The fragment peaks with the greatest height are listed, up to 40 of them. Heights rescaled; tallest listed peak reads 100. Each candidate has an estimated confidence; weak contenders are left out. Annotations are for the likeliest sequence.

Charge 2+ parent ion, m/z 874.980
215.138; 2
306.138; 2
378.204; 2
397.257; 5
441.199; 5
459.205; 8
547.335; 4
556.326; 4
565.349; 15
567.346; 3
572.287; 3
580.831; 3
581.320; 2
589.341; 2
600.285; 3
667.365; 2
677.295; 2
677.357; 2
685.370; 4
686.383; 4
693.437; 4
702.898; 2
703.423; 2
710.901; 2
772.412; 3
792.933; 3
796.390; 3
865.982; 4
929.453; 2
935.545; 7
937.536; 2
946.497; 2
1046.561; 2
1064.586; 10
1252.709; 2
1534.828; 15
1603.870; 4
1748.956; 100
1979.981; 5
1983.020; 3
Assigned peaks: y3 +LHK = 397.257; y5 +PA = 565.349; y6 +K = 693.437; y8 +NQ = 935.545; y9 +E = 1064.586; y10^2+ +L = 589.341; y13 +DEI = 1534.828; b2 +TL = 215.138; b4 +DE = 459.205; b5 +I = 572.287; b6 +L = 685.370; y9-H2O = 1046.561; y10-NH3^2+ = 580.831; b4-H2O = 441.199; b6-H2O = 667.365; b14-H2O^2+ = 792.933; p-H2O^2+ = 865.982; p = 1748.956
Putative peptide: TLDEILENQKPALHK
Confidence in the match: 99%
Mods: none
Share of listed intensity explained: 76%
Taxon: Homo sapiens
Measured neutral mass: 1747.945 Da
Stretches of unproven order: T1-L2, D3-E4, N8-Q9, P11-A12, L13-K15

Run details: The sample was sourced from Homo sapiens. The protease here was trypsin. The measurements were made on timsTOF Pro. Fragments with a clear isotope pattern were recalculated as singly charged ions.